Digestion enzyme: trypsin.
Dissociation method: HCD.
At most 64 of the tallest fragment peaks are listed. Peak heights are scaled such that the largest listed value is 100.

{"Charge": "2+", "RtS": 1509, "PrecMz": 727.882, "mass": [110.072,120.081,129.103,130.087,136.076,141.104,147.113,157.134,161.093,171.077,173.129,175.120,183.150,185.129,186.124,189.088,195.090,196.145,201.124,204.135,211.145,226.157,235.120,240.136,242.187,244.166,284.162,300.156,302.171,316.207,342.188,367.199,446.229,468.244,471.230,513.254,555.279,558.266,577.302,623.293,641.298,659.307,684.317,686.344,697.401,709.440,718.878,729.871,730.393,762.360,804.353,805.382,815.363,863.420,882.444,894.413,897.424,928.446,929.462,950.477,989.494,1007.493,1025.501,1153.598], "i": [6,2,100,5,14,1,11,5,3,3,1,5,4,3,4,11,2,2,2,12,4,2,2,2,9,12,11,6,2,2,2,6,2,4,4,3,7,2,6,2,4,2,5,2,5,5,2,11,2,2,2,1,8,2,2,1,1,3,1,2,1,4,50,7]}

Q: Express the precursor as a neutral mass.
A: 1453.749 Da, calculated as (m/z − 1.00728) × 2.

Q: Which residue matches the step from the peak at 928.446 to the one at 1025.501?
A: With a residue mass of 97.053, proline (P) matches the gap of 97.055.

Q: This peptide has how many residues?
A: Length: 13 residues.

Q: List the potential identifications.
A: TSIKPIMESTYGK [0.99]

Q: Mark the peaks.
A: {"y1-H2O": 129.103, "y1-NH3": 130.087, "Imm-Y": 136.076, "y1": 147.113, "a2": 161.093, "b2-H2O": 171.077, "internal SI-CO": 173.129, "internal PI-CO": 183.150, "y2-H2O": 186.124, "b2": 189.088, "internal SI": 201.124, "y2": 204.135, "internal PI": 211.145, "internal KP": 226.157, "internal IK": 242.187, "b3-H2O": 284.162, "b3": 302.171, "internal PIM": 342.188, "y3": 367.199, "y4": 468.244, "internal PIME": 471.230, "y9^2": 513.254, "y5": 555.279, "y10^2": 577.302, "internal PIMEST": 659.307, "y6": 684.317, "prec-H2O^2": 718.878, "y7": 815.363, "y8": 928.446, "y9-H2O": 1007.493, "y9": 1025.501, "y10": 1153.598}

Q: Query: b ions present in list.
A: b2 and b3.